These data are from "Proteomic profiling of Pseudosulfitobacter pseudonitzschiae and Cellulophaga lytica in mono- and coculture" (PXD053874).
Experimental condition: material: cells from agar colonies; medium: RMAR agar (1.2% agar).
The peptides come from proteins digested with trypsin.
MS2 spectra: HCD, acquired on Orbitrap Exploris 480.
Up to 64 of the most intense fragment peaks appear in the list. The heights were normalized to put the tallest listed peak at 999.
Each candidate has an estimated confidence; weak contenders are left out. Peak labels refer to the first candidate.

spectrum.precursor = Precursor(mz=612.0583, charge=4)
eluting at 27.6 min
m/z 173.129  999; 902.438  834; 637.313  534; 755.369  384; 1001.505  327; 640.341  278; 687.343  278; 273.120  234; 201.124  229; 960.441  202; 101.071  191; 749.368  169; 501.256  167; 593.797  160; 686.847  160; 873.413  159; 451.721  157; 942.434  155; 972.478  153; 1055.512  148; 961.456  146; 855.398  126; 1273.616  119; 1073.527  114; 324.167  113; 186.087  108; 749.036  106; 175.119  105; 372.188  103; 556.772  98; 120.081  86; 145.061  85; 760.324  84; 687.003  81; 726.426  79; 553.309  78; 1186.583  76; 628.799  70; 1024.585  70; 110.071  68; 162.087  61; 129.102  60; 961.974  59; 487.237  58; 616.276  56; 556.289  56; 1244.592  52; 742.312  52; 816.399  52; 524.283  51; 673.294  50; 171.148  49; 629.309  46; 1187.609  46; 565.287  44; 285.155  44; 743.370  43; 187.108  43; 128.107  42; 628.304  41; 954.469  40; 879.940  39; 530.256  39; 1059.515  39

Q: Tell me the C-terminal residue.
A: Arginine, written R.

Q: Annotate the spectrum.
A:
173.129: a2
902.438: y7
637.313: y11(2+)
755.369: y6
1001.505: y8
640.341: y5
687.343: b6
273.120: internal SGQ
201.124: b2
960.441: b9
101.071: Imm-Q
749.368: y20(3+) M+1
501.256: y8(2+)
593.797: y10(2+)
686.847: y12(2+)
873.413: b8
451.721: y7(2+)
942.434: b9-H2O
1055.512: b10-H2O
855.398: b8-H2O
1273.616: y11
1073.527: b10
324.167: internal SVH
186.087: internal GQ
749.036: y20(3+)
175.119: y1
372.188: internal VSGQ
556.772: y9-NH3(2+)
120.081: Imm-F
145.061: internal GS
687.003: y18(3+)
553.309: y4
1186.583: y10
628.799: y11-NH3(2+)
110.071: Imm-H
524.283: b5
565.287: y9(2+)
285.155: internal GQV
187.108: internal VS
628.304: y11-H2O(2+)
879.940: y16(2+)

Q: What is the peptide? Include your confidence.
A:
1. TVSVHYEGSLVSGQVFDSSYKR 0.99

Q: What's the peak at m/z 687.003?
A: Ion y18(3+) is the peak at m/z 687.003: the last 18 residues (HYEGSLVSGQVFDSSYKR), charge 3+.